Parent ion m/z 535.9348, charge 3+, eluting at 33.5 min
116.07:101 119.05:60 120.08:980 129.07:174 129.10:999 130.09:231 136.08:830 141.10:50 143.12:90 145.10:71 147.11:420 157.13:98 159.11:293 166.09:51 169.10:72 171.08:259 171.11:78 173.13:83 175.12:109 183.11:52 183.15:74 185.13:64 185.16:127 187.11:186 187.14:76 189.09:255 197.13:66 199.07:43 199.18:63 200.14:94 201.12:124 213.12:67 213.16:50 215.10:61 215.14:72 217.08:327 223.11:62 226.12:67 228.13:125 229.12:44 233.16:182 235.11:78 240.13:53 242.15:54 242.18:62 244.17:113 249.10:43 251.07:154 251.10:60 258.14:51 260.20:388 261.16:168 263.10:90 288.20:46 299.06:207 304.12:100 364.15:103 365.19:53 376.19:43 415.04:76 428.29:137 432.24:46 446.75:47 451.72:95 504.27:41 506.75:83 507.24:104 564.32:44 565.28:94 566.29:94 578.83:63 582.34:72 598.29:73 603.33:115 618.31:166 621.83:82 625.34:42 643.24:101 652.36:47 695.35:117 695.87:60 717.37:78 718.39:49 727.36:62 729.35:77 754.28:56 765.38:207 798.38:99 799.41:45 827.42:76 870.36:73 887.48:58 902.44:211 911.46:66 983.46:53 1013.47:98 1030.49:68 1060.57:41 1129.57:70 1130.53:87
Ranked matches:
1. TDFLVQHFGEGDLK (prob. 99%)
Modifications: none
Elemental formula: C73H108N18O23
Monoisotopic mass: 1604.7835 Da
Mass error: -0.6 ppm
Explained intensity: 43%
Bond coverage: 10 of 13
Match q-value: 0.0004
Observed mass: 1604.783 Da
Ions assigned: 147.11: y1; 260.20: y2; 432.24: y4; 618.31: y6; 765.38: y7; 902.44: y8; 451.72: y8++; 1030.49: y9; 1129.57: y10; 565.28: y10++; 621.83: y11++; 695.35: y12++; 217.08: b2; 364.15: b3; 129.10: y1-H2O; 130.09: y1-NH3; 242.18: y2-H2O; 1013.47: y9-NH3; 506.75: y9-H2O++; 507.24: y9-NH3++; 199.07: b2-H2O; 189.09: a2; 365.19: int VQH; 376.19: int DFL; 120.08: immonium F
Probable co-eluting peptide: LAGINPMSLR (2+), giving 175.12: y1; 185.13: b2; 242.15: b3; 288.20: y2; 603.33: y5; 717.37: y6; 887.48: y8

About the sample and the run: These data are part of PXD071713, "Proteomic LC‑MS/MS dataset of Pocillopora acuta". Taxon: Pocillopora acuta. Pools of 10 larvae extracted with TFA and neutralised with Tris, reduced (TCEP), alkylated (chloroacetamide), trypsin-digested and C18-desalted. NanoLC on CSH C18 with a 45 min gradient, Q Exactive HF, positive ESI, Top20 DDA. Recorded for this sample: material: whole larvae (pool of 10); time: planula larva. The proteins underwent trypsin digestion. Acquisition: HCD on Q Exactive HF.